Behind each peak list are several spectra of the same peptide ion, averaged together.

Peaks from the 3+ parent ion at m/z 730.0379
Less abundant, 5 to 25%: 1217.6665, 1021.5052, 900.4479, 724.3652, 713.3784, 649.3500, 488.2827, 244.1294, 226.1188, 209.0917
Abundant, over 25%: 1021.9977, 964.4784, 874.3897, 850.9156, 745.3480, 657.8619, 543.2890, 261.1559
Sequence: RAVTDSDEPPVVRYDVQNK
Est. probability: 0.90
Chemical formula: C93H150N28O33
Monoisotopic mass: 2187.0920 Da
From protein: Tryptophan--tRNA ligase (trpS, P00954)
Protein positions: 222-240
Peaks accounted for:
ion	m/z
b8+	874.3897
b7+	745.3480
y11++	657.8619
b15++	850.9156
y2+	261.1559
b5+	543.2890
b17++	964.4784
y10+	1217.6665
y4+	488.2827
y2-NH3+	244.1294
y11-NH3++	649.3500
b16++	900.4479
precursor-NH3+++	724.3652
y12-H2O++	713.3784

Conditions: Species: Escherichia coli. Fragmentation by HCD.